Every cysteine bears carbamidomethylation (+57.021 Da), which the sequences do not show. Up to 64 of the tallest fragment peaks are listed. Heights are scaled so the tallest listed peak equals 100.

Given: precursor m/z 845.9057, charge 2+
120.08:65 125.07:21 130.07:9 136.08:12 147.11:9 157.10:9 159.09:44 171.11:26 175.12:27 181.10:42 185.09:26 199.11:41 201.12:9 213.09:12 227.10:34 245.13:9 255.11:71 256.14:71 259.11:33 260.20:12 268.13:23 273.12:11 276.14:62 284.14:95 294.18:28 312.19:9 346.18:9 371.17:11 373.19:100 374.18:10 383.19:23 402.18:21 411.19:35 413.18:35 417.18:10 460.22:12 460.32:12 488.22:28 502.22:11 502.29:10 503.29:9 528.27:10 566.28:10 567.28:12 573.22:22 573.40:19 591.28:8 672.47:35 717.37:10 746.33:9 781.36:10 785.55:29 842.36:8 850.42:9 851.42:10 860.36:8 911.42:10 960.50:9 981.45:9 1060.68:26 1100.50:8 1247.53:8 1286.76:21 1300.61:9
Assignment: FPTLPWECSISPWA (0.90)
Elemental formula: C81H111N17O21S
Explained intensity: 29%
From protein: Probable xyloglucan endotransglucosylase/hydrolase protein 8 (XTH8, Q8L9A9)
Position in protein: 292-305
Observed mass: 1689.797 Da
Order not fixed by the main ion series: F1-P2, L4-I10, W13-A14
Assignments:
120.08 65 immonium F
125.07 21 ?
130.07 9 ?
136.08 12 ?
147.11 9 ?
157.10 9 ?
159.09 44 immonium W
171.11 26 ?
175.12 27 ?
181.10 42 ?
185.09 26 ?
199.11 41 ?
201.12 9 ?
213.09 12 ?
227.10 34 ?
245.13 9 b(2)
255.11 71 ?
256.14 71 ?
259.11 33 ?
260.20 12 ?
268.13 23 ?
273.12 11 ?
276.14 62 y(2)
284.14 95 ?
294.18 28 int. PTL-H2O
312.19 9 int. PTL
346.18 9 b(3)
371.17 11 int. SPW
373.19 100 y(3)
374.18 10 ?
383.19 23 ?
402.18 21 ?
411.19 35 ?
413.18 35 int. PWE
417.18 10 ?
460.22 12 y(4)
460.32 12 ?
488.22 28 ?
502.22 11 ?
502.29 10 ?
503.29 9 ?
528.27 10 ?
566.28 10 ?
567.28 12 ?
573.22 22 int. PWEC
573.40 19 ?
591.28 8 ?
672.47 35 ?
717.37 10 ?
746.33 9 ?
781.36 10 ?
785.55 29 ?
842.36 8 ?
850.42 9 ?
851.42 10 ?
860.36 8 ?
911.42 10 ?
960.50 9 ?
981.45 9 ?
1060.68 26 ?
1100.50 8 b(9)-H2O
1247.53 8 ?
1286.76 21 ?
1300.61 9 b(11)-H2O

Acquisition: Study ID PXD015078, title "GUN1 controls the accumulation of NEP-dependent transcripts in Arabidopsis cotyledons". The sample material stems from Arabidopsis thaliana. Sample details: strain: Col-0; genotype: wild type; material: seedlings (cotyledons); treatment: lincomycin; time: 6 days after sowing; extract: soluble protein fraction. The sample was digested using trypsin. The measurements were made on Q Exactive.